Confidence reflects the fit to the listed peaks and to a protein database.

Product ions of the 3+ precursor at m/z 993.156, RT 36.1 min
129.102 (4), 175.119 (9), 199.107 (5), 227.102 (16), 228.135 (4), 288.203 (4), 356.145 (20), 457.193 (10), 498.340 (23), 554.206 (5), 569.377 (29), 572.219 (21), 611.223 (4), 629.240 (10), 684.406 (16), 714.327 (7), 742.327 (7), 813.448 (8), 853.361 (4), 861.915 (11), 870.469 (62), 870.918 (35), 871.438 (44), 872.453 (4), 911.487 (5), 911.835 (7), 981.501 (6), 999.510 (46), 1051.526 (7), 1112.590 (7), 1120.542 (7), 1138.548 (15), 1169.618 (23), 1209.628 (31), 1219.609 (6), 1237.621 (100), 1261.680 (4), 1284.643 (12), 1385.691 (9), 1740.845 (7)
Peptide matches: {"LNEFYRDLSVPEETDGLEGEDAPIIR": "very high, 99%"}
Mods: none | Backbone bonds with an ion: 16 of 25 | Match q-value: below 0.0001 | Measured neutral mass: 2976.446 Da
Annotated peaks:
129.102 4 unassigned
175.119 9 y1+
199.107 5 int(PE-CO)
227.102 16 int(PE)
228.135 4 b2+
288.203 4 y2+
356.145 20 int(PEE)
457.193 10 int(PEET)
498.340 23 y4+
554.206 5 unassigned
569.377 29 y5+
572.219 21 int(PEETD)
611.223 4 unassigned
629.240 10 int(PEETDG)
684.406 16 y6+
714.327 7 unassigned
742.327 7 unassigned
813.448 8 y7+
853.361 4 unassigned
861.915 11 y16-H2O++
870.469 62 y8+
870.918 35 y16++
871.438 44 unassigned
872.453 4 unassigned
911.487 5 unassigned
911.835 7 unassigned
981.501 6 y9-H2O+
999.510 46 y9+
1051.526 7 b8+
1112.590 7 y10+
1120.542 7 b9-H2O+
1138.548 15 b9+
1169.618 23 y11+
1209.628 31 a10+
1219.609 6 b10-H2O+
1237.621 100 b10+
1261.680 4 unassigned
1284.643 12 y12+
1385.691 9 y13+
1740.845 7 unassigned

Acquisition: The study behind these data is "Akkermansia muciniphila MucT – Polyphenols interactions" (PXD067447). Sample from Akkermansia muciniphila ATCC BAA-835. Recorded for this sample: strain: MucT (ATCC BAA-835); material: cells; medium: basal medium; treatment: vehicle control; time: 12 h. Digestion enzyme: trypsin. Instrument used: Orbitrap Exploris 480. Fragmentation used: HCD.